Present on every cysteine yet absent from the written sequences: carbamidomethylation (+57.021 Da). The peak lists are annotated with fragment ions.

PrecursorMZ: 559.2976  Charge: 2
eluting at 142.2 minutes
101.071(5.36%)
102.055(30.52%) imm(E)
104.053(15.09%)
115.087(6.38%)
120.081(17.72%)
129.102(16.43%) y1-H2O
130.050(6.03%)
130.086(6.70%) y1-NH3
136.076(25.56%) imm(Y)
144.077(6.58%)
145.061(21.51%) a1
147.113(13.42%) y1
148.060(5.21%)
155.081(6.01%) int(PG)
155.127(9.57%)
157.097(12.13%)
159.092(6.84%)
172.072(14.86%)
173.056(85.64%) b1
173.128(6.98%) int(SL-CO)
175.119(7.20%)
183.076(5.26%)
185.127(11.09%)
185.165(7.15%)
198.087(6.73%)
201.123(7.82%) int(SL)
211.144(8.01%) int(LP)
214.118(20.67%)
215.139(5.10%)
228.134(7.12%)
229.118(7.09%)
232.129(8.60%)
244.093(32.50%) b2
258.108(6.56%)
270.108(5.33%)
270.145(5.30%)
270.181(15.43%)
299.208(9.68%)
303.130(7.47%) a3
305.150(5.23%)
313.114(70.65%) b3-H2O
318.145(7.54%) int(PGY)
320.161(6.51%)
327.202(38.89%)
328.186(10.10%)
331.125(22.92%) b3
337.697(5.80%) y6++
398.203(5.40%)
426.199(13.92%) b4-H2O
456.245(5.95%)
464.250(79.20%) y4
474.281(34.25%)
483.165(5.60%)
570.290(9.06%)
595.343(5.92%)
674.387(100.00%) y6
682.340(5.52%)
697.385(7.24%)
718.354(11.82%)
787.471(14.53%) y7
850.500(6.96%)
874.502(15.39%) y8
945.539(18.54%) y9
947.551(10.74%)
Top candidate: [+43.0058]-EASLPLPGYK
How sure: 0.99
Mods: carbamylation on the N-terminus
Calculated monoisotopic mass: 1116.5815 Da
Bonds covered: 6 of 9
Protein: Plastin-1 (PLS1, Q14651)
Protein's organism: Homo sapiens
Residues the ladder does not order: P5-L6, P7-Y9

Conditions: The sample was taken from Homo sapiens. Experimental condition: material: cells; strain: 143B.TK- and its rho0 derivative (mixed); method: SILAC labelling, Q Exactive; silac mix: rho0 cells versus parental 143B.TK- cells. The protein sample was treated with trypsin for digestion. Fragmentation was carried out by HCD.